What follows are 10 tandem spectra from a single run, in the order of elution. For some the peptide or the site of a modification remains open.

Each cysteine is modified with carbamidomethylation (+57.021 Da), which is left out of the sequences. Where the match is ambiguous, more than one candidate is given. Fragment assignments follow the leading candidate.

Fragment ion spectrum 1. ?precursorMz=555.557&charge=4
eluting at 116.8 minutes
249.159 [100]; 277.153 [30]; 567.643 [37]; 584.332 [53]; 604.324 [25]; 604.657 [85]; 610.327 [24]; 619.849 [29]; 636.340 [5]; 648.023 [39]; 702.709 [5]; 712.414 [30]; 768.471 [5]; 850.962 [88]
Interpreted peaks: y10++ 584.332 | y11++ +A 619.849 | y13++ +GK 712.414 | y16++ +GGY 850.962 | y16+++ 567.643 | y17+++ +Q 610.327 | y18+++ +L 648.023 | b2 +LY 277.153 | a2 249.159
Best hit: LYLQGGYGKAPGVVNEQLRR with an M+1 precursor 90%

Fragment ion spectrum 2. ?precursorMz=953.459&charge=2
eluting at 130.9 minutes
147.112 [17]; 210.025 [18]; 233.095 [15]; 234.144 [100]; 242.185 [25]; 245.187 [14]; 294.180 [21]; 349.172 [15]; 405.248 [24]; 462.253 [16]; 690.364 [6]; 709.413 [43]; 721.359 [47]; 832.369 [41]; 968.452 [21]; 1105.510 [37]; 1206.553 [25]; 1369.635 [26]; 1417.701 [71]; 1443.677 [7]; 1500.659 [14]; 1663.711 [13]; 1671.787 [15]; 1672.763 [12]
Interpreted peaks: y1 +K 147.112 | y2 +S 234.144 | y3 +D 349.172 | y4 +L 462.253 | y6 +LD 690.364 | y8 +YD 968.452 | y9 +H 1105.510 | y10 +T 1206.553 | y11 +Y 1369.635 | y12 +M 1500.659 | y13 +Y 1663.711 | y13++ 832.369 | b2 +LK 242.185 | b3 +Y 405.248
Best hit: LKYMYTHYDLDLDSK with an M+1 precursor 99%

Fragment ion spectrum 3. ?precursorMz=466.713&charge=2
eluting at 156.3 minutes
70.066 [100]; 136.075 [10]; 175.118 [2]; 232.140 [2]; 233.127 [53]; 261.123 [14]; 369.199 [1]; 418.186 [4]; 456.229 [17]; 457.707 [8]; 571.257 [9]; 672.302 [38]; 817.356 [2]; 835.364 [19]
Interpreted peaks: y1 +R 175.118 | y2 +G 232.140 | y3 +H 369.199 | y4 +S 456.229 | y5 +D 571.257 | y6 +T 672.302 | y7 +Y 835.364 | y7++ 418.186 | b2 +PY 261.123 | y7-H2O 817.356 | a2 233.127 | prec-H2O++ 457.707 | immonium P 70.066 | immonium Y 136.075
Best hit: PYTDSHGR 99%

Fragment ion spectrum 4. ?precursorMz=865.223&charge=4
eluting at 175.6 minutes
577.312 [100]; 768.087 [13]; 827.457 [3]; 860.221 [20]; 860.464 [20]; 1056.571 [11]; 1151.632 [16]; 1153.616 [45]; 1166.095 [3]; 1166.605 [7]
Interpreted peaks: y10 1056.571 | y11 +P 1153.616 | y11++ 577.312 | y22++ 1166.095 | b8 827.457 | b22++ 1151.632 | b22+++ 768.087 | prec-NH3++++ 860.221 | prec-NH3++++ isotope 860.464 | y22++ isotope 1166.605
Best hit: KTQVDALAIAIGTSHGAYKFTKPPTGDVLAIDR with an M+3 precursor 60%

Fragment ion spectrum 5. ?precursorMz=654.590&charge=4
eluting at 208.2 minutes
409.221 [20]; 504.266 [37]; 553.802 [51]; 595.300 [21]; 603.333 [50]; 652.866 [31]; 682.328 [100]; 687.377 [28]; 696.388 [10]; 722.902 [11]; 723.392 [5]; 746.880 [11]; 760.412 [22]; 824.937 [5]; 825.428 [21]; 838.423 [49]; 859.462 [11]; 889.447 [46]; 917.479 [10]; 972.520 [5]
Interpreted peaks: y3 +FSR 409.221 | y4 +W 595.300 | y5 +S 682.328 | y7 +GV 838.423 | b9++ 504.266 | b10++ +V 553.802 | b11++ +V 603.333 | b12++ +V 652.866 | b13++ +S 696.388 | b15++ +AG 760.412 | b16++ +E 824.937 | b18++ +QG 917.479 | b13-H2O++ 687.377 | b14-H2O++ 722.902 | b14-NH3++ 723.392
Best hit: RLLDSGVEHVVVSAGEQGVSWFSR with an M+1 precursor 99%

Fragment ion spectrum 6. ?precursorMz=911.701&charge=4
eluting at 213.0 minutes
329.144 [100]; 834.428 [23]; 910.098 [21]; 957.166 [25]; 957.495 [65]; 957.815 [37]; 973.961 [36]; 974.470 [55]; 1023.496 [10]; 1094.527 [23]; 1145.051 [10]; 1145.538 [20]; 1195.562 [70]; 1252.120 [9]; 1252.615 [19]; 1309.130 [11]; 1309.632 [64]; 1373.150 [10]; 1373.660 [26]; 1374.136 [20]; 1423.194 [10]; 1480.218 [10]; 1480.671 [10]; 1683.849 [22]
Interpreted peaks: y8 834.428 | y17++ 973.961 | y18++ +V 1023.496 | y20++ +NE 1145.051 | y21++ +T 1195.562 | y22++ +L 1252.120 | y23++ +N 1309.130 | y24++ +Q 1373.150 | b3 +NVD 329.144 | y17++ isotope 974.470 | y22++ isotope 1252.615 | y23++ isotope 1309.632 | y24++ isotope 1373.660
Best hit: NVDLQLNVQNLTNEVYYDKAFSTHFANQAAGR with an M+3 precursor 80%

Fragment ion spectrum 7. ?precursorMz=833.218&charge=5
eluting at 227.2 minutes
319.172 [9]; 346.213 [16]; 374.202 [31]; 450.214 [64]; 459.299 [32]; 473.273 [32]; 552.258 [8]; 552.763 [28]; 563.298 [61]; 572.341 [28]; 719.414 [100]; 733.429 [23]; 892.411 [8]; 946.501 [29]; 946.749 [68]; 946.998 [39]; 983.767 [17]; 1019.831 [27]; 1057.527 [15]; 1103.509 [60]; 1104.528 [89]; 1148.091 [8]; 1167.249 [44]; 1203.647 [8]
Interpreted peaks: y3 +SGR 319.172 | y4 +M 450.214 | y5 +L 563.298 | y8 +DDV 892.411 | y11 +VLV 1203.647
Best hit: DDFSQNGLHPQVRPSELPFEVEGQHLVLVDDVLMSGR with an M+2 precursor 50%; DDFSQN(deam)GLHPQVRPSELPFEVEGQHLVLVDDVLMSGR with an M+1 precursor 10%
Either deamidation, or the instrument picked a heavier isotope.

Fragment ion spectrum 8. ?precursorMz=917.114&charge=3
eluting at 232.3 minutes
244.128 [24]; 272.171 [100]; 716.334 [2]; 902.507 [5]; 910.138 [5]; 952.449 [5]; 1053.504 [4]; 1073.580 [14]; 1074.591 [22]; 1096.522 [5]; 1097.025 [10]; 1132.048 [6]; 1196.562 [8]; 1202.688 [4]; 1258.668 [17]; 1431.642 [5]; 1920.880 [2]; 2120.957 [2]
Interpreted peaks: y2 +PR 272.171 | y20++ 1096.522 | y21++ +A 1132.048 | y22++ +E 1196.562 | b3 +TAA 244.128 | y20++ isotope 1097.025
Best hit: TAAIEASADALDMTFAPMVDIARDPR with an M+1 precursor 55%; TAAIEAAADALDM(ox)TFAPMVDIARDPR with an M+1 precursor 5%
The evidence is split between these peptides.

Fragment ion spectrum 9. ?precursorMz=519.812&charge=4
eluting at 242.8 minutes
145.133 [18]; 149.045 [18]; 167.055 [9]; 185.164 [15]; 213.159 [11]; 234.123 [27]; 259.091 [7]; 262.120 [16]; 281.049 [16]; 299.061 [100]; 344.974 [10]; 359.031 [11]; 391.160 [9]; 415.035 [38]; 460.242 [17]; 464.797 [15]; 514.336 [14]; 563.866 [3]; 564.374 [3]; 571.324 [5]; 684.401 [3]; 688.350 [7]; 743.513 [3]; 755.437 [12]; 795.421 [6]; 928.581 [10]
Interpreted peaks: y6 743.513 | y8 +GQ 928.581 | y8++ 464.797 | y9++ +V 514.336 | y10++ +V 563.866
Best hit: LNFSEPFIVVGQTLLIRK with an M+2 precursor 55%

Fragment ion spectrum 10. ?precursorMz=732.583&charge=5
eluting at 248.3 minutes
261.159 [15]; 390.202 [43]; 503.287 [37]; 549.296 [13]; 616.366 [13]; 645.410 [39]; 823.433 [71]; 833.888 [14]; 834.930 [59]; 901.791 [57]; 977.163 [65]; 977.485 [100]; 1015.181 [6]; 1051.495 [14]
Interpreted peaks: y14++ 823.433 | y14+++ 549.296 | y23+++ 901.791 | y25+++ +PE 977.163 | b2 +IF 261.159 | b3 +E 390.202 | b4 +L 503.287 | b5 +I 616.366
Best hit: IFELILPEPNRGDFEELPDYLREGLTVHFAK with an M+1 precursor 50%; IFELILPEPN(deam)RGDFEELPDYLREGLTVHFAK 10%
Either deamidation, or the instrument picked a heavier isotope.

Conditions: This sample is of Pseudomonas putida KT2440 origin. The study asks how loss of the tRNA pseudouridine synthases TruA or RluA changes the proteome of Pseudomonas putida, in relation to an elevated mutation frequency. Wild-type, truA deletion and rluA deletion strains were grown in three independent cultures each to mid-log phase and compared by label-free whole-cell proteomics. Experimental condition: strain: PaW85 (KT2440 isogenic); material: whole cells; genotype: rluA deletion; medium: M9 glucose + casamino acids; time: mid-log phase. The peptides come from proteins digested with trypsin. Spectrometer: LTQ Orbitrap XL.